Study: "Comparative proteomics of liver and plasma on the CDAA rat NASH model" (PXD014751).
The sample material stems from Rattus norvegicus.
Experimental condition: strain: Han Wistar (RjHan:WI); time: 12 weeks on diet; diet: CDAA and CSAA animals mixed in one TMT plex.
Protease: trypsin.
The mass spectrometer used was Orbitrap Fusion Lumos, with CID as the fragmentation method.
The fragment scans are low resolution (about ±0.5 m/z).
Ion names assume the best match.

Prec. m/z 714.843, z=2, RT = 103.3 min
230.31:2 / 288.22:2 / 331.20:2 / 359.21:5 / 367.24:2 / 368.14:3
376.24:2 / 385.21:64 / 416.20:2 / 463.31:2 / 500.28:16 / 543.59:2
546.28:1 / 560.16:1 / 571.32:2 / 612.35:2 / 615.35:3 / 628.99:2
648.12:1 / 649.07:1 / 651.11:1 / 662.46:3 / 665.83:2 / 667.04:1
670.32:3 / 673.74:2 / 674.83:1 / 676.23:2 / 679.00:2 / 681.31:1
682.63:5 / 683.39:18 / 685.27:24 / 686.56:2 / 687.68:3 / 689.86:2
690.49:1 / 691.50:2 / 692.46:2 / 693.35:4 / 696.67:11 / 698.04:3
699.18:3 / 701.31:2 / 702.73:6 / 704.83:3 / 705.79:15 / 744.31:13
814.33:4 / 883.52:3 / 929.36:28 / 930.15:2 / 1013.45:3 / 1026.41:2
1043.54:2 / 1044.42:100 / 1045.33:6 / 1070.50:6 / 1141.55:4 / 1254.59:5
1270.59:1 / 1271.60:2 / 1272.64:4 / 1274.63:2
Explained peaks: 1044.42 [b(8)]; 385.21 [y(3)]; 929.36 [b(7)]; 685.27 [b(5)]; 500.28 [y(4)]; 705.79 [precursor-H2O^2+]; 744.31 [y(6)]; 1070.50 [y(10)]; 1045.33 [b(8) isotope]; 1254.59 [b(10)]; 359.21 [b(1)]; 1141.55 [b(9)]; 814.33 [b(6)]; 615.35 [y(5)]; 1013.45 [y(9)]; 368.14 [y(3)-NH3]; 288.22 [y(2)]; 367.24 [y(3)-H2O]; 1026.41 [b(8)-H2O]
Candidates:
#1 (tmt)-EGPGDEDDPLR	confident, 99%
Modified residues: a TMT 6/10/11-plex tag on the N-terminus; Explained intensity: 71%; Bond coverage: 8 of 10; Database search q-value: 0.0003; Order taken from the database: P3-D5